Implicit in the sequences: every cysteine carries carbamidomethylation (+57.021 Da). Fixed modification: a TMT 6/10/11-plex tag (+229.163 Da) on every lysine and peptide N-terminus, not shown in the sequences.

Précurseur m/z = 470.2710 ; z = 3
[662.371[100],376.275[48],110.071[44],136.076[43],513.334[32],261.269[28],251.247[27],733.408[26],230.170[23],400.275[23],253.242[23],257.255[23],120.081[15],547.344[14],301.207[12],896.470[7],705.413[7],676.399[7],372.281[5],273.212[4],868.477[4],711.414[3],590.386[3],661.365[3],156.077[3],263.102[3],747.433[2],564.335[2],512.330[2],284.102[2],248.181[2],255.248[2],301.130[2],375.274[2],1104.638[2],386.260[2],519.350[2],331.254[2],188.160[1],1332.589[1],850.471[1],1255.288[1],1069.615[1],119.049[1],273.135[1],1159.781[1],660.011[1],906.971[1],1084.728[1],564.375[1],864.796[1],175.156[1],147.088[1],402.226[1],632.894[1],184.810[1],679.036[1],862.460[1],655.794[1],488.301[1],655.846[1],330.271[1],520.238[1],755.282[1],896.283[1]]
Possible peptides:
  AVFDAYHK	near certain, 99%
Mods: only the fixed ones
Molecular formula: C61[13C]8H103N13[15N]2O16
Calculated mass: 1407.7916 Da
Mass error: -0.3 ppm
Backbone bonds with an ion: 7 of 7
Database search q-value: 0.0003
Source protein: Annexin (MGAL_10B077544, A0A8B6CAA6)
Position in protein: 375-382
Species: Mytilus galloprovincialis
Neutral mass: 1407.791 Da
Order not fixed by the main ion series: none
Fragment assignments: 376.275 y1, 513.334 y2, 676.399 y3, 747.433 y4, 862.460 y5, 301.207 b1, 400.275 b2, 547.344 b3, 662.371 b4, 733.408 b5, 896.470 b6, 273.212 a1, 372.281 a2, 519.350 a3, 705.413 a5, 868.477 a6, 263.102 internal FD, 273.135 internal YH-CO, 301.130 internal YH, 110.071 immonium H, 120.081 immonium F, 136.076 immonium Y, 230.170 whole tag

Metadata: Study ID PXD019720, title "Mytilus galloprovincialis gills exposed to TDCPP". Material from Mytilus galloprovincialis was analysed. Conditions of this sample: run type: fraction series; material: gills; mixed conditions: control, solvent control (acetone) and TDCPP 10 µg/L at 7 and 28 days; extract: high pH reversed-phase peptide fraction; fraction: fraction 5. Proteins were subjected to digestion with trypsin. MS instrument: LTQ Orbitrap Elite.